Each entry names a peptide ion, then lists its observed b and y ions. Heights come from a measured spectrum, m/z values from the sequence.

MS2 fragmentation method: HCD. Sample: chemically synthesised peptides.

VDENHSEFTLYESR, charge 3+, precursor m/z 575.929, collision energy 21
<pre>
215.1026;7 b2
262.1510;10 y2
277.6321;15 y4(2+)
334.1741;13 y5(2+)
384.6980;8 y6(2+)
391.1936;25 y3
406.1645;4 b7(2+)
458.2322;5 y7(2+)
479.6987;8 b8(2+)
530.2225;22 b9(2+)
554.2569;100 y4
586.7646;13 b10(2+)
595.2471;1 b5
667.3409;32 y5
691.8204;3 y11(2+)
756.3417;18 y12(2+)
768.3887;15 y6
811.3217;9 b7
813.8552;33 y13(2+)
915.4570;3 y7
958.3901;12 b8
1059.4377;16 b9
1172.5219;6 b10
</pre>

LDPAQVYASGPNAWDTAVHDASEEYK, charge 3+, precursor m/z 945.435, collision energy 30
<pre>
147.1128;8 y1
229.1183;2 b2
310.1761;25 y2
326.1711;7 b3
397.2082;14 b4
439.2187;9 y3
489.7118;8 y8(2+)
525.2667;25 b5
568.2613;8 y4
624.3351;40 b6
655.2933;10 y5
682.8019;6 y12(2+)
726.3304;16 y6
775.8416;10 y13(2+)
787.3985;8 b7
811.3601;8 y14(2+)
841.3574;22 y7
858.4356;3 b8
916.9080;31 y16(2+)
945.4186;82 y17(2+)
978.4163;52 y8
988.9347;76 y18(2+)
1002.4891;3 b10
1024.4532;62 y19(2+)
1077.4847;19 y9
1105.9849;100 y20(2+)
1148.5219;12 y10
1155.5190;40 y21(2+)
1219.5483;8 y22(2+)
1249.5696;22 y11
1255.0669;2 y23(2+)
1364.5964;24 y12
1550.6758;19 y13
1621.7129;2 y14
</pre>

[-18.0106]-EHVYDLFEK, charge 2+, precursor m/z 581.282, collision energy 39
<pre>
147.1128;14 y1
249.0982;100 b2
276.1554;10 y2
348.1666;26 b3
423.2238;11 y3
511.2299;4 b4
536.3079;6 y4
626.2569;29 b5
651.3348;4 y5
739.3409;2 b6
814.3981;5 y6
913.4666;2 y7
</pre>

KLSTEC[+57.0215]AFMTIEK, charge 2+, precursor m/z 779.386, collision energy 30
<pre>
147.1128;45 y1
242.1863;24 b2
276.1554;47 y2
329.2183;6 b3
389.2395;15 y3
430.2660;5 b4
490.2871;27 y4
559.3086;6 b5
585.2701;5 b10(2+)
621.3276;19 y5
719.3392;3 b6
768.3961;18 y6
790.3763;16 b7
839.4332;15 y7
937.4448;26 b8
999.4638;35 y8
1068.4852;19 b9
1128.5063;19 y9
1169.5330;32 b10
1229.5541;26 y10
1282.6171;24 b11
1316.5861;100 y11
1411.6595;21 b12
1429.6702;34 y12
</pre>

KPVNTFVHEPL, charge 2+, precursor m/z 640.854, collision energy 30
<pre>
132.1019;5 y1
226.1550;3 b2
229.1547;100 y2
325.2234;2 b3
358.1973;3 y3
462.2585;22 b8(2+)
495.2562;5 y4
526.7798;31 b9(2+)
575.3062;8 b10(2+)
576.8060;5 y10(2+)
687.3824;3 b6
786.4509;14 b7
923.5098;12 b8
956.4836;2 y8
1052.5524;41 b9
1055.5520;1 y9
1152.6047;4 y10
</pre>

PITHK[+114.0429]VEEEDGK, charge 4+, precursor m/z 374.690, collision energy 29
<pre>
147.1128;19 y1
204.1343;100 y2
211.1441;8 b2
225.1290;9 b4(2+)
307.1714;2 b7(3+)
312.1918;5 b3
319.1612;52 y3
346.1979;8 b5(2+)
395.7321;7 b6(2+)
448.2038;14 y4
449.2507;11 b4
460.2534;4 b7(2+)
524.7747;3 b8(2+)
577.2464;11 y5
589.2960;2 b9(2+)
691.3886;4 b5
706.2890;14 y6
805.3574;9 y7
919.4996;2 b7
</pre>

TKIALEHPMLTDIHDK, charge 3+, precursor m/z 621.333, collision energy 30
<pre>
147.1128;5 y1
230.1499;32 b2
262.1397;11 y2
343.2340;16 b3
397.2320;3 b7(2+)
399.1987;8 y3
414.2711;3 b4
512.2827;18 y4
535.2710;22 y9(2+)
603.8004;13 y10(2+)
627.3097;3 y5
656.3978;1 b6
668.3217;4 y11(2+)
675.8579;4 b12(2+)
724.8638;12 y12(2+)
728.3574;8 y6
760.3823;56 y13(2+)
793.4567;11 b7
816.9243;100 y14(2+)
841.4414;11 y7
880.9718;2 y15(2+)
972.4819;6 y8
1069.5347;36 y9
1206.5936;4 y10
</pre>